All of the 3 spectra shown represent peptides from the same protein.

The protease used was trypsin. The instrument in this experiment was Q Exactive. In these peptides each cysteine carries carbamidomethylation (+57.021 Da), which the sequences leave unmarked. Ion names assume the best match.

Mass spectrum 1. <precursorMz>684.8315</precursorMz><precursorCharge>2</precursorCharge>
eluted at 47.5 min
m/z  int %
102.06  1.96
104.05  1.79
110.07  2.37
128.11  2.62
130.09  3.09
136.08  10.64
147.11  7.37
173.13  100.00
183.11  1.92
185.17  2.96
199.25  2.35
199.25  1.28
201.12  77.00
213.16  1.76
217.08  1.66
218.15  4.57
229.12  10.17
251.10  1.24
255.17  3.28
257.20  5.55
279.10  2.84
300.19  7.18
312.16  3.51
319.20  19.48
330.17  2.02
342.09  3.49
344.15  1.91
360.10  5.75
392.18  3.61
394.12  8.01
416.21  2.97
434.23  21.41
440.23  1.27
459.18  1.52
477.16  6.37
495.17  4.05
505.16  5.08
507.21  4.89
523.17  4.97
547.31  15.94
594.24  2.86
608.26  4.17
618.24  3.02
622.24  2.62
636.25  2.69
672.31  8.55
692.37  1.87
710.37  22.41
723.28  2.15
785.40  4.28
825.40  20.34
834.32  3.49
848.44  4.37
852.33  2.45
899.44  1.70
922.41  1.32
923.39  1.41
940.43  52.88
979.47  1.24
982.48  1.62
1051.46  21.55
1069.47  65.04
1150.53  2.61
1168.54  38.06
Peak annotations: 173.13 = a2 | 201.12 = b2 | 1069.47 = y9 | 940.43 = y8 | 1168.54 = y10 | 710.37 = y6 | 1051.46 = y9-H2O | 434.23 = y4 | 825.40 = y7 | 319.20 = y3 | 547.31 = y5 | 136.08 = Y immonium | 229.12 = int. VE | 394.12 = int. DDY | 147.11 = y1 | 300.19 = b3 | 360.10 = int. EDD | 523.17 = int. EDDY | 507.21 = int. DDYL | 218.15 = y2 | 392.18 = int. DYL | 312.16 = int. LDT-H2O | 342.09 = int. EDD-H2O | 130.09 = y1-NH3 | 416.21 = y4-H2O | 185.17 = int. LV-CO | 279.10 = int. DY | 1150.53 = y10-H2O | 330.17 = int. LDT | 102.06 = E immonium | 183.11 = b2-H2O | 344.15 = int. VED | 692.37 = y6-H2O | 213.16 = int. LV | 217.08 = int. DT | 459.18 = int. VEDD | 922.41 = y8-H2O | 251.10 = int. DY-CO
Top hit: SLVEDDYLDTAK
How sure: high
Could also be: none in contention
Likely co-fragmented peptide: ARPDTMINTAMSTGEVEVK/3 at m/z 684.00, with 440.23 = b4 | 672.31 = b6 | 785.40 = b7 | 848.44 = y8 | 899.44 = b8 | 979.47 = y9

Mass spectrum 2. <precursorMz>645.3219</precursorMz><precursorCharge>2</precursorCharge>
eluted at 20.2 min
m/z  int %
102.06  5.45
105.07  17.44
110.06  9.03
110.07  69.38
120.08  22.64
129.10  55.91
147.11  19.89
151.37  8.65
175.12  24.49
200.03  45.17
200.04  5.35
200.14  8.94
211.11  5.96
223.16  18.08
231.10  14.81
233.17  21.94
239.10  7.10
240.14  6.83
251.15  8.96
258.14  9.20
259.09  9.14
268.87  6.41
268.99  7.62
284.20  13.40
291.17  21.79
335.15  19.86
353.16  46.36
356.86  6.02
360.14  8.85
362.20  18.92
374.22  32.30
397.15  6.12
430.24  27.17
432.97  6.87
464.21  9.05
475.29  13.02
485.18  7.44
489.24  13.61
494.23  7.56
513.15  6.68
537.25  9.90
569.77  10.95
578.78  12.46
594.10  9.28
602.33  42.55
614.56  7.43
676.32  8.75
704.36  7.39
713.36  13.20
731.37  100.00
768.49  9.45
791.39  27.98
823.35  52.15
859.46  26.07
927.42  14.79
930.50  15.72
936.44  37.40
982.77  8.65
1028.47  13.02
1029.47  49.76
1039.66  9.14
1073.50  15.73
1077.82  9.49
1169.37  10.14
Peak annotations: 731.37 = y6 | 602.33 = y5 | 374.22 = y3 | 430.24 = y7++ | 859.46 = y7 | 175.12 = y1 | 930.50 = y8 | 231.10 = a2 | 489.24 = y4 | 713.36 = y6-H2O | 259.09 = b2 | 360.14 = b3 | 102.06 = a1
Top hit: EETAKELDAQR
How sure: high
Could also be: none in contention
Likely co-fragmented peptide: SQHIAEESMEK/2 at m/z 644.80, with 147.11 = y1 | 353.16 = b3 | 494.23 = y4 | 823.35 = y7 | 936.44 = y8

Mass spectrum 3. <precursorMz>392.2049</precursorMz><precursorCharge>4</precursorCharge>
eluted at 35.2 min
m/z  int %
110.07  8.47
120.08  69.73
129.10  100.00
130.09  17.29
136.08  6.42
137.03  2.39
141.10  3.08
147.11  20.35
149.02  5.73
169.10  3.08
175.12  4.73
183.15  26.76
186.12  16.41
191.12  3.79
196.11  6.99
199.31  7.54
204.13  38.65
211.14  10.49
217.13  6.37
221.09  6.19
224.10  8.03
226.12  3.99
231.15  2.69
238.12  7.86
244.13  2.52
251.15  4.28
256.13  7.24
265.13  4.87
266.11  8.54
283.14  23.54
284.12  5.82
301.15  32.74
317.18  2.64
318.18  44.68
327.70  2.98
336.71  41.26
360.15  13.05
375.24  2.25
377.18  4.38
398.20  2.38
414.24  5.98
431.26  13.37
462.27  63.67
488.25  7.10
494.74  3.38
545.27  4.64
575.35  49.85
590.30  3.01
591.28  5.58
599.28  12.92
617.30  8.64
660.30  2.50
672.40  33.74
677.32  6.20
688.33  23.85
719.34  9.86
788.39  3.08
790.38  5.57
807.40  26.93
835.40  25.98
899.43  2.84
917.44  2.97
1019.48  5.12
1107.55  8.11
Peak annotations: 129.10 = y1-H2O | 120.08 = F immonium | 318.18 = y3 | 204.13 = y2 | 301.15 = b3 | 688.33 = int. PFDKEA | 283.14 = b3-H2O | 147.11 = y1 | 130.09 = y1-NH3 | 186.12 = y2-H2O | 431.26 = y4 | 360.15 = int. PFD | 617.30 = int. PFDKE | 488.25 = int. KPFD | 414.24 = y4-NH3 | 284.12 = b3-NH3 | 545.27 = b5 | 494.74 = b9++ | 788.39 = b7 | 917.44 = b8 | 899.43 = b8-H2O | 660.30 = b6 | 398.20 = b4
Top hit: DGKPFDKEAFINGK
How sure: fairly high
Could also be: none in contention

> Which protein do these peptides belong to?
Phosphoglycerate kinase (pgk, A0A0B7GTT2, Treponema phagedenis).

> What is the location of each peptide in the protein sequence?
DGKPFDKEAFINGK (77-90), EETAKELDAQR (140-150), SLVEDDYLDTAK (259-270).

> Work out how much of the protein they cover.
9% of the sequence (37 out of 419 residues).